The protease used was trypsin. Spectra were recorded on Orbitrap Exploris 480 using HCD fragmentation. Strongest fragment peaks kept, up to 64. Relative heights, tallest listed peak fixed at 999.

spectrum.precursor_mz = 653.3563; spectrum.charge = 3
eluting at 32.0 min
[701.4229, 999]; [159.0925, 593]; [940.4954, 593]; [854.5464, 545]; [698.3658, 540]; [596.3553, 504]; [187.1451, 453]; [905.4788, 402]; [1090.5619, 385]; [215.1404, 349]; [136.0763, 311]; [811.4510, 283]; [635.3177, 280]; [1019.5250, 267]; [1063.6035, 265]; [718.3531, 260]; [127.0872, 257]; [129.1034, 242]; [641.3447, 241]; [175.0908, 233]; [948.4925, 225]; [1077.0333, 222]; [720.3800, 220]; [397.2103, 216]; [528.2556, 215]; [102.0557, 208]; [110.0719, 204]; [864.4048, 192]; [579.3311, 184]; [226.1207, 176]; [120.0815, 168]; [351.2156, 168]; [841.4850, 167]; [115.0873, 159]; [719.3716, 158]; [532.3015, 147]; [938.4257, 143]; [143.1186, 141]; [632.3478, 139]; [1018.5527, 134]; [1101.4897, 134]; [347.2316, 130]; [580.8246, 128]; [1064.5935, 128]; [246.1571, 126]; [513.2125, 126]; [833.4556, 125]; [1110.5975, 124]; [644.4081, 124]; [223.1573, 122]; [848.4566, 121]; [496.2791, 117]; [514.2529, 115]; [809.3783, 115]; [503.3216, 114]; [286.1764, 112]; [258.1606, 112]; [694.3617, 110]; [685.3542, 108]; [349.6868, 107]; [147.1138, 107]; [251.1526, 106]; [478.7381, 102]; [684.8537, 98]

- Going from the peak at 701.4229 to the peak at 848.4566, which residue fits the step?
  Delta = 147.0337; match: methionine (M) with oxidation (residue mass 147.0354).

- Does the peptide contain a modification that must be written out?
  Yes - oxidation on M11.

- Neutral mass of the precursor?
  1957.047 Da, which is the difference m/z − 1.00728 multiplied by 3.

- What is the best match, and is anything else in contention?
  HIYNIGLELGM[+15.9949]PTGVLSK
P(correct): 0.99

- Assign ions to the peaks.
  y1 147.1138 | y3 347.2316 | y5 503.3216 | y7 701.4229 | y7²⁺ 351.2156 | y8 848.4566 | y9 905.4788 | b2 251.1526 | b4 528.2556 | b5 641.3447 | b6 698.3658 | b6²⁺ 349.6868 | b7 811.4510 | b8 940.4954 | b10 1110.5975 | y1-H2O 129.1034 | y4-NH3²⁺ 215.1404 | y9-CH4SO 841.4850 | b13-H2O²⁺ 719.3716 | a2 223.1573 | imm(E) 102.0557 | imm(H) 110.0719 | imm(Y) 136.0763
Further peaks fit a co-eluting peptide: AMWVNPWNDPSIKPHSYAAYEDDFREK [z=5] - y4 579.3311 | y6 809.3783 | y7 938.4257 | y8 1101.4897